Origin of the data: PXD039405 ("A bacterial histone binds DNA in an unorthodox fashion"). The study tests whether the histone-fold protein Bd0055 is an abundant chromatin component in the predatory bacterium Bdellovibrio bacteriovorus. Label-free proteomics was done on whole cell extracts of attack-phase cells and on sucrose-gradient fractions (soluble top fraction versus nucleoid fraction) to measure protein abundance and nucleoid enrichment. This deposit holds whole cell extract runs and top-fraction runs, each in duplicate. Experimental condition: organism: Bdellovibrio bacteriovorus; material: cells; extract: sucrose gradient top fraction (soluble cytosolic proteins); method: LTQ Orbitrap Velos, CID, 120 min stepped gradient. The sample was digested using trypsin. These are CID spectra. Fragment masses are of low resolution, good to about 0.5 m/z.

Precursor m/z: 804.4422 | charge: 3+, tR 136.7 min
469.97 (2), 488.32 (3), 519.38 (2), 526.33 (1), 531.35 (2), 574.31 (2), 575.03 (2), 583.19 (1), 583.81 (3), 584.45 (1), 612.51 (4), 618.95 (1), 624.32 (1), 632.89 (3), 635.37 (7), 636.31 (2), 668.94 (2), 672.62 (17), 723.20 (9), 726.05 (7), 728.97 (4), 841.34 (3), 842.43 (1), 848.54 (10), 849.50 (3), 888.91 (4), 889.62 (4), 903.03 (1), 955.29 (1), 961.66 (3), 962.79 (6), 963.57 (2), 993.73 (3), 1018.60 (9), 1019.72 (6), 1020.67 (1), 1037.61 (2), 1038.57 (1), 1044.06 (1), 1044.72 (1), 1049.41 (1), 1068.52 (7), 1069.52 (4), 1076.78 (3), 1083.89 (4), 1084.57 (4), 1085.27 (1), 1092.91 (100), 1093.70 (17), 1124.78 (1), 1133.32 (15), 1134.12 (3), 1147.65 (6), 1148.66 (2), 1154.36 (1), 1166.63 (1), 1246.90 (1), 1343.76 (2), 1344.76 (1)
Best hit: NLPTFK[Carbamidomethyl]YFPVEGLNVFDLLK
Confidence in the match: 70%
Could also be: another sequence or form, 30%
Matched peaks:
469.97 2 ?
488.32 3 y4
519.38 2 ?
526.33 1 ?
531.35 2 ?
574.31 2 ?
575.03 2 ?
583.19 1 ?
583.81 3 ?
584.45 1 ?
612.51 4 ?
618.95 1 ?
624.32 1 ?
632.89 3 b10^2
635.37 7 y5
636.31 2 y5+i
668.94 2 ?
672.62 17 y12^2
723.20 9 y18-NH3^3 or y18-H2O^3
726.05 7 b12^2
728.97 4 ?
841.34 3 ?
842.43 1 ?
848.54 10 y7
849.50 3 y7+i
888.91 4 b15^2
889.62 4 ?
903.03 1 ?
955.29 1 ?
961.66 3 y8
962.79 6 b16^2
963.57 2 ?
993.73 3 y16^2
1018.60 9 y9
1019.72 6 y9+i
1020.67 1 ?
1037.61 2 ?
1038.57 1 ?
1044.06 1 ?
1044.72 1 ?
1049.41 1 ?
1068.52 7 b8
1069.52 4 b8+i
1076.78 3 b18^2
1083.89 4 ?
1084.57 4 ?
1085.27 1 ?
1092.91 100 y18^2
1093.70 17 ?
1124.78 1 ?
1133.32 15 b19^2
1134.12 3 ?
1147.65 6 ?
1148.66 2 ?
1154.36 1 ?
1166.63 1 ?
1246.90 1 ?
1343.76 2 y12
1344.76 1 y12+i